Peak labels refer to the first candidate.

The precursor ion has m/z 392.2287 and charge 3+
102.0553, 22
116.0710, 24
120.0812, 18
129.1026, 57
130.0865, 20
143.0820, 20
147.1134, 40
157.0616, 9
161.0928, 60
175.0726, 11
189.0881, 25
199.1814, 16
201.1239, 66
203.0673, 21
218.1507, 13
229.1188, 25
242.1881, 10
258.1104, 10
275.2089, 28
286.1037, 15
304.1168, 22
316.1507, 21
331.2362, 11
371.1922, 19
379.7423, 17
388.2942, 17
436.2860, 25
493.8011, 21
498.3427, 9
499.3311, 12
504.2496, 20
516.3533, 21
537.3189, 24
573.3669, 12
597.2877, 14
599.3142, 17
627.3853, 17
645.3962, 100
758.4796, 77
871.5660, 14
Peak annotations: 645.40 [y5], 758.48 [y6], 201.12 [internal SI], 129.10 [y1-H2O], 147.11 [y1], 275.21 [y2], 436.29 [y7²⁺], 189.09 [a2], 102.06 [immonium E], 304.12 [b3], 516.35 [y4], 130.09 [y1-NH3], 371.19 [internal LEQ], 627.39 [y5-H2O], 379.74 [y6²⁺], 388.29 [y3], 286.10 [b3-H2O], 871.57 [y7], 499.33 [y4-NH3], 258.11 [internal EQ], 242.19 [internal IK], 498.34 [y4-H2O]
Proposed peptides: {"SESILEQIKK": "80%", "SSEILEQIKK": "15%"}
Measured neutral mass: 1173.664 Da

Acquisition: Organism(s): Desulfofundulus sp. TPOSR. Experimental condition: strain: TPOSR (DSM 110707); genome: GCF_011393055.1; material: cells; treatment: lactate (20 mM) as electron donor; time: mid-exponential phase. Proteins were digested with trypsin. The spectra come from Orbitrap Exploris 480, and fragmentation was by HCD.